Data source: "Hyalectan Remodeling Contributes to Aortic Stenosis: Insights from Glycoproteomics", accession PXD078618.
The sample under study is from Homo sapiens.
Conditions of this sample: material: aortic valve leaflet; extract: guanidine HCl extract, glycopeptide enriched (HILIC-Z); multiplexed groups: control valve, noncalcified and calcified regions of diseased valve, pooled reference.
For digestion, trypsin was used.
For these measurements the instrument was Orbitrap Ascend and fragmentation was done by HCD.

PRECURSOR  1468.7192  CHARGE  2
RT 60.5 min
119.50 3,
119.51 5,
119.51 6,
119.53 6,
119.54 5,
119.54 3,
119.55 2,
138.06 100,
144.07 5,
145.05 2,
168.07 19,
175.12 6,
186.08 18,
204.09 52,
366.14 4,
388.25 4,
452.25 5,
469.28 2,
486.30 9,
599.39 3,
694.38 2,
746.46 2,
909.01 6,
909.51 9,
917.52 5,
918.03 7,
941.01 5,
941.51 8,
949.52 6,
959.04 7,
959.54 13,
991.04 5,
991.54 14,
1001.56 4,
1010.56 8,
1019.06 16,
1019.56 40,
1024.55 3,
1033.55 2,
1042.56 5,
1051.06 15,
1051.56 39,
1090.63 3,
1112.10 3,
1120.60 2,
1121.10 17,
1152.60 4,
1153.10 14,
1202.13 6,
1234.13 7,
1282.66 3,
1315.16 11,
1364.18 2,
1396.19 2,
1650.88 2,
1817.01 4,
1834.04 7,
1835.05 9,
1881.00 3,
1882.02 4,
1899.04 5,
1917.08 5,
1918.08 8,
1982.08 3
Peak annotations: y1 +R (175.12) | y4 +PTL (486.30) | y5 +L (599.39) | y6 +F (746.46) | y10 (1090.63) | b1 +(+304.21)-M(+15.99) (452.25) | b3 +IE (694.38) | y4-NH3 (469.28) | b7-CH4SO (1001.56) | HexNAc fragment (138.06) | HexNAc fragment (144.07) | HexNAc-2H2O (168.07) | HexNAc-H2O (186.08) | HexNAc (204.09) | HexHexNAc (366.14) | Y0(2+) (949.52) | Y1(2+) (1051.06)
Proposed peptide: (+304.21)-M(+15.99)IENGSLSFLPTLR, glycosylated (about 1038 Da of glycan, composition uncertain)
Match confidence: 0.90
Lower-ranked matches: -
Precursor neutral mass: 2935.424 Da